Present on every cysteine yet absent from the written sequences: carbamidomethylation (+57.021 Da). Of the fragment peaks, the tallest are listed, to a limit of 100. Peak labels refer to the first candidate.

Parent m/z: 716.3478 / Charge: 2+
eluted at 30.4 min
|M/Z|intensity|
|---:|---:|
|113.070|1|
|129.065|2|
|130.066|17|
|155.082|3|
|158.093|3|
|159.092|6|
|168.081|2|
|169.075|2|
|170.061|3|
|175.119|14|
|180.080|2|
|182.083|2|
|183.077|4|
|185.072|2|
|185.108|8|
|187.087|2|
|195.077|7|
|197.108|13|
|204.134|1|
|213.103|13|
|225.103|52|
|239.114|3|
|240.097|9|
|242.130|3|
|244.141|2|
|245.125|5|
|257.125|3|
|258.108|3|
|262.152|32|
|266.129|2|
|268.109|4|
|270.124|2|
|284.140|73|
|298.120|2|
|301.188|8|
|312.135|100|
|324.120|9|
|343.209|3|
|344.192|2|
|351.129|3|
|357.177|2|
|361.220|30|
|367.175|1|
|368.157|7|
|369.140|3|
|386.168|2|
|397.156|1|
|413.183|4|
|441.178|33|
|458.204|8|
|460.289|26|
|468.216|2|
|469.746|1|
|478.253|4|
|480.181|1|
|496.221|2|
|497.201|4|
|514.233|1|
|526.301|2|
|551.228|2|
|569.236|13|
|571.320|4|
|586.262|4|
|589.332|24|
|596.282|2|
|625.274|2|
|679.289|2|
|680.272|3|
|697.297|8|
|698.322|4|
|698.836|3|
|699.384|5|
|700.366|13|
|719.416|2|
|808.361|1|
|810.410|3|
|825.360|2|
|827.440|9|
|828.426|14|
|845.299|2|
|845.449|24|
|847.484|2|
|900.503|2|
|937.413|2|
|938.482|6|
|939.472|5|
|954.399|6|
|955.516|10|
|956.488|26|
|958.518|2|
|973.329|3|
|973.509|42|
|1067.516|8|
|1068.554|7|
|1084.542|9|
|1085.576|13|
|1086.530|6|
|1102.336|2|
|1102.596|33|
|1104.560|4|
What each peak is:
y1-NH3+ 158.093
immonium W 159.092
y1+ 175.119
EQ-H2O internal 240.097
y2-H2O+ 244.141
y2-NH3+ 245.125
QQ internal 257.125
EQ internal 258.108
y2+ 262.152
b2-H2O+ 312.135
y3-H2O+ 343.209
y3-NH3+ 344.192
QEV internal 357.177
y3+ 361.220
EQQ-H2O internal 368.157
EQQ internal 386.168
b3-H2O+ 441.178
y4+ 460.289
y8-H2O++ 478.253
b4-H2O+ 569.236
y5-H2O+ 571.320
y5+ 589.332
b5-H2O+ 697.297
y6-H2O+ 699.384
y6-NH3+ 700.366
b6-H2O+ 825.360
y7-H2O+ 827.440
y7-NH3+ 828.426
y7+ 845.449
b7-H2O+ 954.399
y8-NH3+ 956.488
y8+ 973.509
y9-H2O+ 1084.542
ID: [Acetyl]-TWEQQQEVVSR [firm, 99%]
Elemental formula: C61H94N18O22
Calculated mass: 1430.6790 Da
Precursor mass error: +1.4 ppm
Share of listed intensity explained: 54%
Protein match: Drebrin-like protein (DBNL, Q9UJU6)
Residues: 236-246
Taxon: Homo sapiens
Neutral mass: 1430.681 Da
Residues whose order the peaks leave open: T1-E3

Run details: The sample was prepared from Homo sapiens. Protein cleavage by trypsin. For these spectra the fragmentation method was HCD.